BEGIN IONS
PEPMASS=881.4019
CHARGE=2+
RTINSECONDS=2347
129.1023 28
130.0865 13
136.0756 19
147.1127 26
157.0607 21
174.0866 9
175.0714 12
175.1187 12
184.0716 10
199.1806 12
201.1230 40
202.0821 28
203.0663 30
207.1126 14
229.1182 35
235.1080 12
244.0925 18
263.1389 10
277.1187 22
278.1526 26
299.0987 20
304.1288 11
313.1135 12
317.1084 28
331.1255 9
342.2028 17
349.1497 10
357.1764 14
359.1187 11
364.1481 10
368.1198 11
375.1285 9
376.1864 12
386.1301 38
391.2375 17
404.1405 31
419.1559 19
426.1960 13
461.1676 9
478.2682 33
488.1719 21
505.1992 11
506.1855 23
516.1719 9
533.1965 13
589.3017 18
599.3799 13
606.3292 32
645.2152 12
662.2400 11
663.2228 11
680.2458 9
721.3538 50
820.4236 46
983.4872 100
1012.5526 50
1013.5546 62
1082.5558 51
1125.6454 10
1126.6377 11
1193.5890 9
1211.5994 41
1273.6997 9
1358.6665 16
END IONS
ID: SDNSFEVYVDQSLMK
Match confidence: confident
Other contenders: none
PTMs: none | Chemical formula: C76H116N18O28S | Monoisotopic mass: 1760.7927 Da | Share of listed intensity explained: 72% | Observed mass: 1760.789 Da | Order not shown by the fragments: S1-D2
Ions assigned:
y8: 983.4872
y9: 1082.5558
y6: 721.3538
y7: 820.4236
y10: 1211.5994
internal SL: 201.1230
b4-H2O: 386.1301
internal EV: 229.1182
y4: 478.2682
y5: 606.3292
b4: 404.1405
b2: 203.0663
b3: 317.1084
y1-H2O: 129.1023
internal NS: 202.0821
y1: 147.1127
y2: 278.1526
internal FE: 277.1187
b3-H2O: 299.0987
imm. Y: 136.0756
y5-NH3: 589.3017
internal DQ: 244.0925
y3: 391.2375
y11: 1358.6665
internal SF-CO: 207.1126
b5-H2O: 533.1965
y1-NH3: 130.0865
internal FEV: 376.1864
internal DQS-H2O: 313.1135
internal SF: 235.1080
a2: 175.0714
b6-NH3: 663.2228
b6-H2O: 662.2400
internal VY: 263.1389
internal NSF: 349.1497
internal SFE: 364.1481
internal NS-H2O: 184.0716
internal DQS: 331.1255
y10-H2O: 1193.5890
internal NS-CO: 174.0866
b6: 680.2458

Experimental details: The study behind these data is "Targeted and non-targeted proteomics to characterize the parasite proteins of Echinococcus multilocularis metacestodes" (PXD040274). Sample species: Echinococcus multilocularis. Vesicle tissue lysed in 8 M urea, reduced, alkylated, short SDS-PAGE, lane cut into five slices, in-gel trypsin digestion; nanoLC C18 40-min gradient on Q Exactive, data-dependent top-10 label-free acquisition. Sample conditions: material: metacestode vesicle tissue; method: nanoLC C18, Q Exactive, data-dependent label-free. Enzymatic digestion was performed using trypsin. Fragmentation was done with HCD.